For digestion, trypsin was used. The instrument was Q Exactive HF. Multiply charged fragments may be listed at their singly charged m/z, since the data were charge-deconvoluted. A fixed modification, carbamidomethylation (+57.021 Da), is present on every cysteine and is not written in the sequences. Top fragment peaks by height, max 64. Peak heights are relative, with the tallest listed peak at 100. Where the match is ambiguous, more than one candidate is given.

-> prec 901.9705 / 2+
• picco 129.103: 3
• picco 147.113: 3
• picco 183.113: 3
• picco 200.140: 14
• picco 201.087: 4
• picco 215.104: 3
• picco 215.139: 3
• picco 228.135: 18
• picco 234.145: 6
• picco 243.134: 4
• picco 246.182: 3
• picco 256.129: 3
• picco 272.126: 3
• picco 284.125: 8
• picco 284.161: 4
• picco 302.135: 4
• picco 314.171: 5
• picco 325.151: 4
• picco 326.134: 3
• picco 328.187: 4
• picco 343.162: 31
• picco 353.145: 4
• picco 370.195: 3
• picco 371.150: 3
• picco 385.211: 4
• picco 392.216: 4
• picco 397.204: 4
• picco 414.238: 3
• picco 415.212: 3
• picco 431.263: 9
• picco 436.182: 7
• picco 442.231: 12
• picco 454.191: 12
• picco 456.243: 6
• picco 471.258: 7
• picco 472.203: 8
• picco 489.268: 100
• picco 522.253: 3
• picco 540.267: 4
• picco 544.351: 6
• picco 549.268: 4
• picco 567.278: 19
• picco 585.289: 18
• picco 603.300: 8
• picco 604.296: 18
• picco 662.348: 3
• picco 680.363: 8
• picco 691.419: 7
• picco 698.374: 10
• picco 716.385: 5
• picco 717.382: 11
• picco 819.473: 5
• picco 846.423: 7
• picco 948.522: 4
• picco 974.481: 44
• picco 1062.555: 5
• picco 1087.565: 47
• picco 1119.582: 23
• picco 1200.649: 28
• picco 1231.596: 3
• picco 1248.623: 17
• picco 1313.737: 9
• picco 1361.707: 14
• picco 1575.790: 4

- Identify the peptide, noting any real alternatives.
  EATSTLILAGEIDPSASK [99%]

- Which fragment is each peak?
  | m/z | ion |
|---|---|
| 129.103 | y1-H2O |
| 147.113 | y1 |
| 201.087 | b2 |
| 215.139 | int. TL |
| 234.145 | y2 |
| 243.134 | int. EI |
| 256.129 | int. PSA |
| 284.125 | b3-H2O |
| 302.135 | b3 |
| 343.162 | int. PSAS |
| 392.216 | y4 |
| 471.258 | y5-H2O |
| 472.203 | b5-H2O |
| 489.268 | y5 |
| 585.289 | b6-H2O |
| 603.300 | b6 |
| 604.296 | y6 |
| 698.374 | b7-H2O |
| 716.385 | b7 |
| 717.382 | y7 |
| 846.423 | y8 |
| 974.481 | y10 |
| 1087.565 | y11 |
| 1200.649 | y12 |
| 1313.737 | y13 |